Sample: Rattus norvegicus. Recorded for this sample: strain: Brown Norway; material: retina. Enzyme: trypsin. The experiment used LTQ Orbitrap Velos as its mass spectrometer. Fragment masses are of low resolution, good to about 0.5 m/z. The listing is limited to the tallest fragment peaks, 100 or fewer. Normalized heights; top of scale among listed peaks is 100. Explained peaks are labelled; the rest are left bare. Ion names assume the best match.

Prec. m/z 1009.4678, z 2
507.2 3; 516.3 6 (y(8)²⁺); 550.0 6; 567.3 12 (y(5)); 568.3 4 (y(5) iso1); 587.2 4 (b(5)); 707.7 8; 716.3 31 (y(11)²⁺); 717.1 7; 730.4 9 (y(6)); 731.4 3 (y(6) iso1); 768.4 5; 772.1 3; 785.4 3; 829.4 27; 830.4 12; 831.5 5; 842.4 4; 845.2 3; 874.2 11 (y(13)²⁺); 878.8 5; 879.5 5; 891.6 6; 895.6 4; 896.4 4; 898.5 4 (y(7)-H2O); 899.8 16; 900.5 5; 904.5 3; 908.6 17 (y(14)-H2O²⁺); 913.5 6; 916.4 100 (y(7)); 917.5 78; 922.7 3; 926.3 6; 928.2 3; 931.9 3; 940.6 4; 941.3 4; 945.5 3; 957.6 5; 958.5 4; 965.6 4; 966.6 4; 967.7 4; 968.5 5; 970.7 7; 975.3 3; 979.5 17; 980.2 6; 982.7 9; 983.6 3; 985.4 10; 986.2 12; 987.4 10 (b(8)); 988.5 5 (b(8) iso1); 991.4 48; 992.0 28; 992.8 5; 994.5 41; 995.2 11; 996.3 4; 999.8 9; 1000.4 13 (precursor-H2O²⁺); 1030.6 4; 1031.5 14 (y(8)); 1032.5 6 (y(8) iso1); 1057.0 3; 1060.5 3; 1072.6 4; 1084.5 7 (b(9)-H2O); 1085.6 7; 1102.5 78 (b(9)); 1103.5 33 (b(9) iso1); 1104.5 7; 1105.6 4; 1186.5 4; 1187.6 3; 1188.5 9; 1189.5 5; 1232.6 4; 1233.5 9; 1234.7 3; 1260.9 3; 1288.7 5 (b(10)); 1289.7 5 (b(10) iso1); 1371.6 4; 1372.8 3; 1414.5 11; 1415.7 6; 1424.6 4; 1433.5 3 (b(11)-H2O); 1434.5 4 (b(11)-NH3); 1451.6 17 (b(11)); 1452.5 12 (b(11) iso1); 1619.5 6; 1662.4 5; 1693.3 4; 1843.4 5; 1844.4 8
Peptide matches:
1. SPSWEPFRDWYPAHSR	firm
Elemental formula: C94H124N26O25; Share of listed intensity explained: 40%; Species: Rattus norvegicus